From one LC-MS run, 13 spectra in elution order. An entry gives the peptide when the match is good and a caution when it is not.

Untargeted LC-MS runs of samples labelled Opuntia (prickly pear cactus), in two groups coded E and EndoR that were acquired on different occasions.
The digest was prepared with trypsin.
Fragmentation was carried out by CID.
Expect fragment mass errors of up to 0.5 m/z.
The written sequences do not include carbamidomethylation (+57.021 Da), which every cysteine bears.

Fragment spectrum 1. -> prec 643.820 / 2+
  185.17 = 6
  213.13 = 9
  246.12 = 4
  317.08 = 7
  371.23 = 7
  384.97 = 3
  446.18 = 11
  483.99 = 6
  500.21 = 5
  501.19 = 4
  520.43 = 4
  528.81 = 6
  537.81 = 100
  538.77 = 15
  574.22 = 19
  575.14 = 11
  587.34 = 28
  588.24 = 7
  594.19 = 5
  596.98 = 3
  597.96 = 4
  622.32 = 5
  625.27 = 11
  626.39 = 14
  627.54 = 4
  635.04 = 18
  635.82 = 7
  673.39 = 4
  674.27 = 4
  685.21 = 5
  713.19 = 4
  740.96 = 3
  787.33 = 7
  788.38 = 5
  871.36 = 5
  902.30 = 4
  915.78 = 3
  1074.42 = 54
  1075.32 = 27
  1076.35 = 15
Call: IVN[Deamidated]GDNVQEAAR
Reliability: 0.98
Bond coverage: 9 of 11
Neutral mass: 1285.625 Da
Residues whose order the peaks leave open: N3-G4, A11-R12
Peak identities: 185.17 a(2) | 213.13 b(2) | 246.12 y(2) | 317.08 y(3) | 446.18 y(4) | 500.21 b(5) | 537.81 y(10)++ | 574.22 y(5) | 587.34 y(11)++ | 635.04 parent-H2O++ | 673.39 y(6) | 685.21 a(7) | 713.19 b(7) | 787.33 y(7) | 902.30 y(8) | 1074.42 y(10) | 1075.32 y(10) iso1

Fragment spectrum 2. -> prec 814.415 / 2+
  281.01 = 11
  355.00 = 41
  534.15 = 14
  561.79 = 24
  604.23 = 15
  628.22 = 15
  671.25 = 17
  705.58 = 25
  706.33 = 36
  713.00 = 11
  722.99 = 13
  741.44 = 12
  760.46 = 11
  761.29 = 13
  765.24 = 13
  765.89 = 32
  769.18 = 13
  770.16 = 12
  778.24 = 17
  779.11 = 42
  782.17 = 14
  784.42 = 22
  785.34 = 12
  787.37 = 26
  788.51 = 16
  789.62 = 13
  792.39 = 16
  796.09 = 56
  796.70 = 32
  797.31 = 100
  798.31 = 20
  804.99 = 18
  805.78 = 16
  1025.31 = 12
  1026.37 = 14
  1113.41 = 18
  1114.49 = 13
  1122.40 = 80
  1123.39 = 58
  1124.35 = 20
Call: LAEAESEILHNCIK picked at isotope +1
Reliability: 0.75
Runners-up: other, 0.25
Neutral mass: 1626.815 Da (M+1 peak)
Peak identities: 534.15 y(4) | 671.25 y(5) | 784.42 y(6) | 785.34 y(6) iso1 | 804.99 parent-H2O++ | 1026.37 y(8) | 1113.41 y(9) | 1114.49 y(9) iso1

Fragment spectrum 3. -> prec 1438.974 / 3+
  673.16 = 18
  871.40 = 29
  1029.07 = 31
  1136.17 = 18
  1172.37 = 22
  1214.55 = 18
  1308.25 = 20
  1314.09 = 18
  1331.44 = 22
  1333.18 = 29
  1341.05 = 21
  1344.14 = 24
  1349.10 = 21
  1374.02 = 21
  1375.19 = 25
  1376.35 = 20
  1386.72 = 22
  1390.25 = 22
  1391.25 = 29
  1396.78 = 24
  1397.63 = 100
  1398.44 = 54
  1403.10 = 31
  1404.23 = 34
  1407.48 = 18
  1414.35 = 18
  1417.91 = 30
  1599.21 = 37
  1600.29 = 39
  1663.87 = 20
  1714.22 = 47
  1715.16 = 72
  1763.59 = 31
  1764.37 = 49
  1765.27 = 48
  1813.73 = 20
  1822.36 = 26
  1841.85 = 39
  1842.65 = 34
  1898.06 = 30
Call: YLVQQGVVTEECDPYFDTIGCSHPGCEPGFPTPQCLR picked at isotope +1
Reliability: 0.90
Bond coverage: 11 of 36
Neutral mass: 4313.900 Da (M+1 peak)
Residues whose order the peaks leave open: Y1-Q5, E11-D17, T18-I19, G20-E27, P28-F30, P31-T32, P33-R37
Peak identities: 673.16 y(5) | 871.40 y(7) | 1029.07 y(18)++ | 1136.17 y(20)++ | 1172.37 y(10) | 1599.21 y(27)++ | 1663.87 y(28)++ | 1714.22 y(29)++ | 1763.59 y(30)++ | 1813.73 y(31)++ | 1841.85 y(32)++

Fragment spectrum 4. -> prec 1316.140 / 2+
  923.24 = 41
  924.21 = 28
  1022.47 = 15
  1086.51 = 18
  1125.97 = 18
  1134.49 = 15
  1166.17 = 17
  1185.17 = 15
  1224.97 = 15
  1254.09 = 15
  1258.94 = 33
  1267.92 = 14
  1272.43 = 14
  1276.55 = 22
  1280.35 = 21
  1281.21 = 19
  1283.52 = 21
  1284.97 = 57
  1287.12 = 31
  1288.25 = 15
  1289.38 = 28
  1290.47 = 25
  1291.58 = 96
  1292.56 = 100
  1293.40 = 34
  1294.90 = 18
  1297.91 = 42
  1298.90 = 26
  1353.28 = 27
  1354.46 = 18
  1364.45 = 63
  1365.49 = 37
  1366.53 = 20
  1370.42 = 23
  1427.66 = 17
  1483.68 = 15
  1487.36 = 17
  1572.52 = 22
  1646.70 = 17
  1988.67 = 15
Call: IASLVASPFSSSLANYVGGSGSGSGSDR picked at isotope +1
Reliability: 0.80
Runners-up: other, 0.20
Neutral mass: 2630.265 Da (M+1 peak)
Peak identities: 923.24 y(11) | 924.21 y(11) iso1 | 1022.47 y(12) | 1258.94 y(27)++ | 1370.42 y(15) | 1427.66 b(15)-H2O | 1483.68 y(16) | 1988.67 y(21)

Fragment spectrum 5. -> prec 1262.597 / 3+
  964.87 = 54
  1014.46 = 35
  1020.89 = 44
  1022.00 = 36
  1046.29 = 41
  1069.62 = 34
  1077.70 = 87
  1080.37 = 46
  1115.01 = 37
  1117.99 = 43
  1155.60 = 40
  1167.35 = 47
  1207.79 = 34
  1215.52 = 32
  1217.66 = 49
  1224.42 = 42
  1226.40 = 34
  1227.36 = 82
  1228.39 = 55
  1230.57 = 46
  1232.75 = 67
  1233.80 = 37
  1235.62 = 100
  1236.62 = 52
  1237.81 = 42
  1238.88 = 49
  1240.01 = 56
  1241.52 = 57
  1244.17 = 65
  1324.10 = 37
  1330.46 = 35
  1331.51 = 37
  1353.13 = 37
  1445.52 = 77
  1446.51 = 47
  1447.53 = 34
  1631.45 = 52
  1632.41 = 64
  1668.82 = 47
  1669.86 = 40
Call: LGYQCPDHVNPAEFLADLISVDYSSSDTIQSSQK picked at isotope +1
Reliability: 0.90
Bond coverage: 7 of 33
Neutral mass: 3784.769 Da (M+1 peak)
Residues whose order the peaks leave open: L1-L18, S20-V21, S25-Q30, S31-K34
Peak identities: 1020.89 b(18)++ | 1077.70 b(19)++ | 1080.37 y(10) | 1167.35 y(11) | 1330.46 y(12) | 1353.13 b(24)++ | 1445.52 y(13) | 1446.51 y(13) iso1 | 1631.45 y(15) | 1632.41 y(15) iso1 | 1668.82 b(30)++

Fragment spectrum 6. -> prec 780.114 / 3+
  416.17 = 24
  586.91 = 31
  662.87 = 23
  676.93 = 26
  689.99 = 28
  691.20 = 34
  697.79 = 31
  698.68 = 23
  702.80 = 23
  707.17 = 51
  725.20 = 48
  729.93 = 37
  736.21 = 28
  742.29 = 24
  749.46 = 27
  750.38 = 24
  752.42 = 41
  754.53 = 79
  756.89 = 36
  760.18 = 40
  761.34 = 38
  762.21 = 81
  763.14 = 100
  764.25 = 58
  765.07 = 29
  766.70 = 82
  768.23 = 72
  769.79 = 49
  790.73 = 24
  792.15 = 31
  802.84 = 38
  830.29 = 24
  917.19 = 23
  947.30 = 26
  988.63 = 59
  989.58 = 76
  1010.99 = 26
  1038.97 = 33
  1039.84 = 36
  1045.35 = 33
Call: TFIPSHPPYIQLITEALVGLK picked at isotope +1
Reliability: 0.70
Runners-up: other, 0.30
Neutral mass: 2337.320 Da (M+1 peak)
Peak identities: 416.17 y(4) | 697.79 b(12)++ | 754.53 b(13)++ | 830.29 y(8) | 988.63 y(18)++ | 1010.99 b(18)++ | 1039.84 b(19)++ | 1045.35 y(19)++

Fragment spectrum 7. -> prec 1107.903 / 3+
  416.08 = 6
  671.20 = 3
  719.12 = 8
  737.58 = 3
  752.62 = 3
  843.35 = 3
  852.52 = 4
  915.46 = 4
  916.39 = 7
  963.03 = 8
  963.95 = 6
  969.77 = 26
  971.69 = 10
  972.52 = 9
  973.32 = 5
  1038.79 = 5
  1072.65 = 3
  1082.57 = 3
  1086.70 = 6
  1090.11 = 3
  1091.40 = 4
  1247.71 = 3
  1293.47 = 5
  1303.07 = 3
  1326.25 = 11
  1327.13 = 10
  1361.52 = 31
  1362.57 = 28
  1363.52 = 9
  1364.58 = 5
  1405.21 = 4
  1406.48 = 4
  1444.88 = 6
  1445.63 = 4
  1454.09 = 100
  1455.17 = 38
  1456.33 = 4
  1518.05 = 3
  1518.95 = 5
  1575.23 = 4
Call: no reliable match
Neutral mass: 3320.687 Da

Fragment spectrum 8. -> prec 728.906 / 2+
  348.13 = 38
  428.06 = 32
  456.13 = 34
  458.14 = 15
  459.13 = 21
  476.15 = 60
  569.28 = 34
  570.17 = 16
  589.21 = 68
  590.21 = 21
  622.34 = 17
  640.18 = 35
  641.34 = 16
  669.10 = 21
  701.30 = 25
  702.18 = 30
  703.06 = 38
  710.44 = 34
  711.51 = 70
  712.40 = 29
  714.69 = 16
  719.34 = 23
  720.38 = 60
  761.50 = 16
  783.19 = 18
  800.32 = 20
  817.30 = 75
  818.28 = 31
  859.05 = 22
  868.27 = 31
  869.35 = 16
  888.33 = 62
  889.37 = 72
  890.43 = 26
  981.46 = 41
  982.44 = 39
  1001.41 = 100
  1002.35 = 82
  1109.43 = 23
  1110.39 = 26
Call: N[Deamidated]GLGILADILQNSK
Reliability: 0.95
Bond coverage: 7 of 13
Neutral mass: 1455.797 Da
Residues whose order the peaks leave open: N1-I5, N12-K14
Peak identities: 348.13 y(3) | 456.13 b(5) | 458.14 y(4)-H2O | 459.13 y(4)-NH3 | 476.15 y(4) | 569.28 b(6) | 570.17 b(6) iso1 | 589.21 y(5) | 590.21 y(5) iso1 | 640.18 b(7) | 641.34 b(7) iso1 | 702.18 y(6) | 800.32 y(7)-NH3 | 817.30 y(7) | 818.28 y(7) iso1 | 868.27 b(9) | 869.35 b(9) iso1 | 888.33 y(8) | 981.46 b(10) | 1001.41 y(9) | 1109.43 b(11)

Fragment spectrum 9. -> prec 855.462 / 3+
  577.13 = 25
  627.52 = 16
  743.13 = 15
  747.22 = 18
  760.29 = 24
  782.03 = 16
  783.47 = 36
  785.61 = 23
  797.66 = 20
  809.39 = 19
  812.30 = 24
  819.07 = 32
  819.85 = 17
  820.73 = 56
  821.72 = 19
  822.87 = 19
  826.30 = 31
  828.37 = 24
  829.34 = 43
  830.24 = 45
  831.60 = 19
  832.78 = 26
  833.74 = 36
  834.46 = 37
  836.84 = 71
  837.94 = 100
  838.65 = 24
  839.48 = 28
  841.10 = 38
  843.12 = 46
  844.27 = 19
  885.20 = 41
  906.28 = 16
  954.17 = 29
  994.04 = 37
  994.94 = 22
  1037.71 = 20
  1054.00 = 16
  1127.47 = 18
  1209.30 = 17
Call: LKLELAQLAELEAFAQFASDLDK picked at isotope +1
Reliability: 0.40
Runners-up: other, 0.60
Neutral mass: 2563.364 Da (M+1 peak)
Peak identities: 577.13 y(5) | 785.61 b(14)++ | 820.73 b(15)++ | 828.37 y(15)++ | 885.20 b(16)++ | 906.28 y(8)-NH3 | 994.04 b(18)++ | 1037.71 b(19)++ | 1209.30 b(22)++

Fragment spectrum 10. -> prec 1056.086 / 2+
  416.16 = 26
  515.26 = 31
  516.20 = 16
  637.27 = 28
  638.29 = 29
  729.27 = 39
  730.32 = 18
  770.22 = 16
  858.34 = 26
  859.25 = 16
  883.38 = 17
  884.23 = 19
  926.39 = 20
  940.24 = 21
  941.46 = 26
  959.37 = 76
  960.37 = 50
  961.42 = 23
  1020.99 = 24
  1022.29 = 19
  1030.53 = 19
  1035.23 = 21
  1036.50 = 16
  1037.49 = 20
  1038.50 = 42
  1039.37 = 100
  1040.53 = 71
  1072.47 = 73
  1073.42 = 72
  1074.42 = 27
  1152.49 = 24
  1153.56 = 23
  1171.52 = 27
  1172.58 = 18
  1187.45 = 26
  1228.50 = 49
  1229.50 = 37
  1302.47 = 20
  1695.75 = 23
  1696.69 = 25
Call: IDIIAEDLGVITEDVVQLR
Reliability: 0.99
Bond coverage: 9 of 18
Neutral mass: 2110.157 Da
Residues whose order the peaks leave open: I1-D7, D14-V15, Q17-R19
Peak identities: 416.16 y(3) | 515.26 y(4) | 637.27 b(6)-H2O | 729.27 y(6) | 730.32 y(6) iso1 | 770.22 b(7) | 858.34 y(7) | 859.25 y(7) iso1 | 883.38 b(8) | 940.24 b(9) | 941.46 y(8)-H2O | 959.37 y(8) | 960.37 y(8) iso1 | 1039.37 b(10) | 1040.53 b(10) iso1 | 1072.47 y(9) | 1152.49 b(11) | 1171.52 y(10) | 1172.58 y(10) iso1 | 1228.50 y(11) | 1229.50 y(11) iso1 | 1695.75 b(16) | 1696.69 b(16) iso1

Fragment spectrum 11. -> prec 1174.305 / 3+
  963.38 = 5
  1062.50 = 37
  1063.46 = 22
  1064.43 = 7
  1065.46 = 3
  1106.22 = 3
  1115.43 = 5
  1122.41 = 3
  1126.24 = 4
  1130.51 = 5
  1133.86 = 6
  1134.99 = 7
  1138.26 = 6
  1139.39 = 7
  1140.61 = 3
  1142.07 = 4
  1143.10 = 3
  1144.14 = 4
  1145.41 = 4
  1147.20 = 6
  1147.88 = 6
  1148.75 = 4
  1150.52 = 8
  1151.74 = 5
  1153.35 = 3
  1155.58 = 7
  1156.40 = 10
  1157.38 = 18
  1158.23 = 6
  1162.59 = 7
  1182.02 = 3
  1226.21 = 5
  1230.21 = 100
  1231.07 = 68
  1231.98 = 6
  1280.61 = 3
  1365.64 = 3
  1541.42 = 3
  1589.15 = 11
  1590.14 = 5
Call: VGLVAPIDVVVPPGNTGLDPSQTSFFQVLN[Deamidated]IPTK
Reliability: 0.20
Runners-up: VGLVAPIDVVVPPGNTGLDPSQTSFFQ[Deamidated]VLNIPTK, 0.10; other, 0.70
Neutral mass: 3519.893 Da
Peak identities under the best match: 1062.50 b(11) | 1063.46 b(11) iso1 | 1157.38 b(24)++ | 1230.21 y(23)++ | 1541.42 y(29)++ | 1589.15 b(31)++

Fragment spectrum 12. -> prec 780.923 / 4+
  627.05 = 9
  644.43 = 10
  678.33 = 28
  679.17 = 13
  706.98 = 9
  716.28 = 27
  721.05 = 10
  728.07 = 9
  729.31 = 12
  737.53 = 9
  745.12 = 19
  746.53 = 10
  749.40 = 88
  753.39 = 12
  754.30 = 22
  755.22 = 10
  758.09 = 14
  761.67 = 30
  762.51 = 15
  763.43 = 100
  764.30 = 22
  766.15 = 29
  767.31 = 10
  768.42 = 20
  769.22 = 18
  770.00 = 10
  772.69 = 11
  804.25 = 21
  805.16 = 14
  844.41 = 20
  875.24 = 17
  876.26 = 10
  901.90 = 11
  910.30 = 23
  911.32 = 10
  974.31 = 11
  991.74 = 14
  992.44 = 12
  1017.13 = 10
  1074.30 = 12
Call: AGVAGAVPIPSDEEGKEAVIAALVANVEAMIK picked at isotope +1
Reliability: 0.55
Runners-up: other, 0.45
Neutral mass: 3119.663 Da (M+1 peak)
Peak identities: 763.43 y(22)+++ | 804.25 y(7) or b(17)++ | 875.24 y(8) | 876.26 y(8) iso1 | 974.31 y(9)

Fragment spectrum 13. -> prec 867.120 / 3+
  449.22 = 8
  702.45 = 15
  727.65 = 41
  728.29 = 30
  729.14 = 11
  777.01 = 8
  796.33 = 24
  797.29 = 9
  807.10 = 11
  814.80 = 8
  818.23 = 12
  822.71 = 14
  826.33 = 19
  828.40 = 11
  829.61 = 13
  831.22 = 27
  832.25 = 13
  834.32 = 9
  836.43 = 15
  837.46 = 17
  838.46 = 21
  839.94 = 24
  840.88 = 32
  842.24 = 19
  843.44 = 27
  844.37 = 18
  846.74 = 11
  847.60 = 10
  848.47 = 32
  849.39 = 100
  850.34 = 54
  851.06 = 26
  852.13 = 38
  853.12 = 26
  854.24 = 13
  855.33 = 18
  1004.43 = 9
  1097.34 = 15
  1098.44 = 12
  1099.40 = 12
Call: CSTDETAALVLQLVPVIMMELHK picked at isotope +1
Reliability: 0.50
Runners-up: other, 0.50
Neutral mass: 2598.338 Da (M+1 peak)
Peak identities: 818.23 b(8)-H2O | 836.43 b(8) | 849.39 b(16)++